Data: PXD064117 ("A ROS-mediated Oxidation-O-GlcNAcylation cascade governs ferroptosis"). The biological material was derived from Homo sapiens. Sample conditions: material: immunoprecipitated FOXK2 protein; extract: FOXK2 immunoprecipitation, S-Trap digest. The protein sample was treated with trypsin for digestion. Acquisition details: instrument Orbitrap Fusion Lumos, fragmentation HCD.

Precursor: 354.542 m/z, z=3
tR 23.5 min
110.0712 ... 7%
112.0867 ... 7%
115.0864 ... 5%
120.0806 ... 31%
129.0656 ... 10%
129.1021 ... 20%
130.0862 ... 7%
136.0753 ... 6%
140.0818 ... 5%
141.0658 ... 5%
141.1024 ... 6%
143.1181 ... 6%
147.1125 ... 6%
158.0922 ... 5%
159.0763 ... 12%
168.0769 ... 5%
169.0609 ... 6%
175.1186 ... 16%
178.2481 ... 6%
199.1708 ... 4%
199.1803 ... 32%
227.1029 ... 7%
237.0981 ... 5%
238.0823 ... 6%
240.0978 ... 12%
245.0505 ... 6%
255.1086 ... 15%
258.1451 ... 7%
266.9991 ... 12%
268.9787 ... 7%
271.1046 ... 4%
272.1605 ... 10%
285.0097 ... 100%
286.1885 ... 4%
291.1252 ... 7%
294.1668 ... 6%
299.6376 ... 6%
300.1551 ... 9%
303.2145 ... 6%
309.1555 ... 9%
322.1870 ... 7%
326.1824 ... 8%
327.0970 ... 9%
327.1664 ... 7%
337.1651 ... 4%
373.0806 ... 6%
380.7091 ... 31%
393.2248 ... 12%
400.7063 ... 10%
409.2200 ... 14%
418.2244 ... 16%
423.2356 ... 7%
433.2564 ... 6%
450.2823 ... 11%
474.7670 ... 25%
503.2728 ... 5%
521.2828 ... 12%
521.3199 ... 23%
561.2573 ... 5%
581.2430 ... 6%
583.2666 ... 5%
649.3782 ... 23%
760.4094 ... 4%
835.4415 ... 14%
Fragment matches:
147.1125,y1 +K
303.2145,y2 +R
450.2823,y3 +F
521.3199,y4 +A
649.3782,y5 +Q
835.4415,y6 +E(cam)
418.2244,y6(2+)
474.7670,y7(2+) +I
129.1021,y1-H2O
130.0862,y1-NH3
286.1885,y2-NH3
433.2564,y3-NH3
409.2200,y6-H2O(2+)
199.1803,a2
503.2728,int(QAFR)
112.0867,R-NH3 immonium
120.0806,F immonium
Best candidate: LIE(cam)QAFRK - 90%
Share of listed intensity explained: 35%
Cleavages seen: 7 of 7
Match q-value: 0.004
Source protein: Forkhead box protein K2 (FOXK2, Q01167)
Location: 342-349